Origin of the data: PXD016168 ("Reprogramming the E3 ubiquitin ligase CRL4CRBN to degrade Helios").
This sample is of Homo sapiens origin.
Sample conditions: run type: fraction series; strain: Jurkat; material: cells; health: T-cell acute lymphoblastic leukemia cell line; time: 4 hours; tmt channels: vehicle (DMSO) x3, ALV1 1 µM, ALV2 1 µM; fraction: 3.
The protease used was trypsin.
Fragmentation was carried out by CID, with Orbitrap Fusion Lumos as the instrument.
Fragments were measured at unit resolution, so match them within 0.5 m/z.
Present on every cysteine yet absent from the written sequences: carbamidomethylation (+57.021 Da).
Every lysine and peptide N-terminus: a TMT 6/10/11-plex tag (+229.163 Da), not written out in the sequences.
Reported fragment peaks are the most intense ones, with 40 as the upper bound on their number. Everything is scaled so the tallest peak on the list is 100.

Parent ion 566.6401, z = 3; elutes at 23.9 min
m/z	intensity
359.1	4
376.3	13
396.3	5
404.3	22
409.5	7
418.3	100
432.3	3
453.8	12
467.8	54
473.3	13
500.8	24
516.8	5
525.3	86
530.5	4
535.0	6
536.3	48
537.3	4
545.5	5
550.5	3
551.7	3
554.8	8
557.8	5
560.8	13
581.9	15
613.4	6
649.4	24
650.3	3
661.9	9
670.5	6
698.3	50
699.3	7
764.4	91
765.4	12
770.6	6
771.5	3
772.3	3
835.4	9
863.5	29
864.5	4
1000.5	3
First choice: ENPQHVDICK
Est. probability: 0.99
PTMs: only the fixed ones
Intensity explained: 84%
Backbone bonds with an ion: 7 of 9
Protein match: Endonuclease 8-like 3 (NEIL3, Q8TAT5)
Location: 282-291
Observed mass: 1696.898 Da
Order not fixed by the main ion series: E1-N2, P3-Q4
Matched peaks:
359.1	4	none
376.3	13	y1+
396.3	5	none
404.3	22	none
409.5	7	none
418.3	100	b5++
432.3	3	y5++
453.8	12	none
467.8	54	b6++
473.3	13	b2+
500.8	24	y6++
516.8	5	none
525.3	86	b7++
530.5	4	none
535.0	6	none
536.3	48	y2+
537.3	4	y2+ isotope
545.5	5	none
550.5	3	none
551.7	3	none
554.8	8	none
557.8	5	none
560.8	13	precursor-H2O+++
581.9	15	b8++
613.4	6	y8++
649.4	24	y3+
650.3	3	y3+ isotope
661.9	9	none
670.5	6	none
698.3	50	b4+
699.3	7	b4+ isotope
764.4	91	y4+
765.4	12	y4+ isotope
770.6	6	none
771.5	3	none
772.3	3	none
835.4	9	b5+
863.5	29	y5+
864.5	4	y5+ isotope
1000.5	3	y6+